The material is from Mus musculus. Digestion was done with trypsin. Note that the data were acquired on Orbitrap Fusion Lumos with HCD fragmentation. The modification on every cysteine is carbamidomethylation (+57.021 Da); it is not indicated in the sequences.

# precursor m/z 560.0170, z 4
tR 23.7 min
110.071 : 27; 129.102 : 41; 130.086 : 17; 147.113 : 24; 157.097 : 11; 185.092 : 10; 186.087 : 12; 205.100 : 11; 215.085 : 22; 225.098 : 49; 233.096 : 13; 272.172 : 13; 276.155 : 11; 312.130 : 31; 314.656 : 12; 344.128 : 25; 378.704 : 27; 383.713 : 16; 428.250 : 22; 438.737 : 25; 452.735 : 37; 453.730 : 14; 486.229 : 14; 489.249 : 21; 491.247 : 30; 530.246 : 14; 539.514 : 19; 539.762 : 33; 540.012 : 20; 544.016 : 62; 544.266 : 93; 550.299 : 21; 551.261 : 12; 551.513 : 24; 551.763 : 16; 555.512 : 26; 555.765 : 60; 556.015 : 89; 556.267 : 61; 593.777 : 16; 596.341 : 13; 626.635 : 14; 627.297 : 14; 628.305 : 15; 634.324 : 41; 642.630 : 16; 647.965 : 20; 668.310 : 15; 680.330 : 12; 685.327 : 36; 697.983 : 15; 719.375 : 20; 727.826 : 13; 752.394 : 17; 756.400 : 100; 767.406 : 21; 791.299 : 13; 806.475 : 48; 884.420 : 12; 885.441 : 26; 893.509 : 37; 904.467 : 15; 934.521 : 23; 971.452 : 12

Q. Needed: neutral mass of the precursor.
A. Mass (neutral) 2236.039 Da, computed as (m/z − 1.00728) × 4.

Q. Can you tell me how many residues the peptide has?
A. 20 amino acid residues.

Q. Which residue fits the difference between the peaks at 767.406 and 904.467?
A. Here the gap is 137.061, a match for histidine (H) with its residue mass of 137.059.

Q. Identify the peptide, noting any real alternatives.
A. (pyro)-QAISIRDHM(ox)NTSAQGHSQEK
ID confidence: 0.99

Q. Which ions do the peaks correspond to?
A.
imm(H)	110.071
y1-H2O	129.102
y1-NH3	130.086
y1	147.113
y2	276.155
y5^2+	314.656
b8^2+	452.735
y9^2+	486.229
y4	491.247
parent-CH4SO^4+	544.016
parent-CH4SO^4+ isotope	544.266
parent-H2O^4+	555.512
parent-H2O^4+ isotope	555.765
parent-H2O^4+ 2nd isotope	556.015
parent-H2O^4+ 3rd isotope	556.267
y11^2+	593.777
y5	628.305
y17^3+	647.965
y6	685.327
b7	767.406
y8	884.420
b8	904.467
y9	971.452
Probable second peptide in the scan: SHSPLPAPPSK, charge 2, m/z 559.30; its peaks: b2 225.098, b3 312.130, y4 428.250, y6 596.341, y8 806.475, y9 893.509